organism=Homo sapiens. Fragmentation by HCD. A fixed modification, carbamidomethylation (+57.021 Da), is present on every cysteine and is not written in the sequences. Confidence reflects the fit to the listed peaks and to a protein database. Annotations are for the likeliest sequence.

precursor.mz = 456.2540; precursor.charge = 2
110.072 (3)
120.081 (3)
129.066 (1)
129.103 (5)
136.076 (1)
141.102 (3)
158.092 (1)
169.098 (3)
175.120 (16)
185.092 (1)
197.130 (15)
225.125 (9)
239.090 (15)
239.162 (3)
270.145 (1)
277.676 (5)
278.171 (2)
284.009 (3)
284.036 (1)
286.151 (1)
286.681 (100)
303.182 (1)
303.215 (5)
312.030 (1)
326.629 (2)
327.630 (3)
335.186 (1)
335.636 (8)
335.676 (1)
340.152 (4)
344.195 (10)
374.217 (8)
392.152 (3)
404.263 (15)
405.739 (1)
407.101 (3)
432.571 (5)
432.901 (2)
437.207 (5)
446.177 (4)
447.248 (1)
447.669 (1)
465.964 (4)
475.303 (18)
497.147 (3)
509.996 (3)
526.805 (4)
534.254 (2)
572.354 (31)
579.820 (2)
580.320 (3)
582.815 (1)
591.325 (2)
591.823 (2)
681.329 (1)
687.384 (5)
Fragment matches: y5++ 286.681, y5 572.354, y4 475.303, y1 175.120, a2 197.130, y3 404.263, y6++ 344.195, b2 225.125, y2 303.215, b4 437.207, y5-H2O++ 277.676, y6 687.384, b3 340.152, internal-PA 169.098, internal-PA-CO 141.102, y5-NH3++ 278.171, internal-PAT 270.145, precursor-H2O++ 447.248, y6-H2O++ 335.186, y1-NH3 158.092
Putative IDs:
1. (pyro)-QIDPATKR - confident
Modified residues: cyclisation to pyroglutamate on the N-terminus | Monoisotopic mass: 910.4872 Da | Cleavages seen: 6 of 7 | Protein: Homer protein homolog 3 (HOMER3, Q9NSC5) | Location: 18-25 | Observed mass: 910.493 Da